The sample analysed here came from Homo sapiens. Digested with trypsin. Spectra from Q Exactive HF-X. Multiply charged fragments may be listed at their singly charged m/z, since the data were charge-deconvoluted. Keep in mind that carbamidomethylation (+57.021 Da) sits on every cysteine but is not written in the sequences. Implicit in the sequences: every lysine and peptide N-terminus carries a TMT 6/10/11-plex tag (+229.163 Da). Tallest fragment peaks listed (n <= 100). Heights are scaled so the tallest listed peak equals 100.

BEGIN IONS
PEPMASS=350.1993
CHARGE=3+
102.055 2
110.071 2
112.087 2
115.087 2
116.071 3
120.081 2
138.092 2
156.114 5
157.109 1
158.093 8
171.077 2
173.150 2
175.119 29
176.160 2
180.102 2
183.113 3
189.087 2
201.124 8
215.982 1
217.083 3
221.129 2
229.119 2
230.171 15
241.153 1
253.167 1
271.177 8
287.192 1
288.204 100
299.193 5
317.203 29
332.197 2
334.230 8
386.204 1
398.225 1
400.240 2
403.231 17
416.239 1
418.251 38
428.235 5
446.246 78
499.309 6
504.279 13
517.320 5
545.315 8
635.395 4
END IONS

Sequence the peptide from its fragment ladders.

The precursor m/z of 350.1993 at charge 3+ translates to a neutral mass of 1047.576 Da.

Stepping through the y ions from the C-terminus, beginning from water plus a proton (19.018):
y1 175.119: +156.101 = R
y2 288.204: +113.085 = L/I
y3 403.231: +115.027 = D
y4 504.279: +101.048 = T
Step from the last y ion to MH+: 544.30 = tentatively E + W, after taking off the terminal +229.16, order unknown

From a start of one proton (1.007), the b ions read from the N-terminal end:
b1 317.203: +316.196 = S with the terminal +229.16
b2 446.246: +129.043 = E
b3 545.315: +99.069 = V

The match is SEVTDLR (calculated mass 1047.576 Da). These steps cannot tell L from I.

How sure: near certain, 99%
Peak annotations:
m/z 288.20: y2
m/z 446.25: b2
m/z 418.25: a2
m/z 175.12: y1
m/z 317.20: b1
m/z 403.23: y3
m/z 230.17: whole tag
m/z 504.28: y4
m/z 271.18: y2-17
m/z 545.32: b3
m/z 201.12: VT internal
m/z 158.09: y1-17
m/z 517.32: a3
m/z 428.24: b2-18
m/z 217.08: TD internal
m/z 183.11: VT-18 internal
m/z 102.06: immonium E
m/z 189.09: TD-28 internal
m/z 112.09: immonium R-17
m/z 229.12: EV internal
m/z 386.20: y3-17
m/z 157.11: y1-18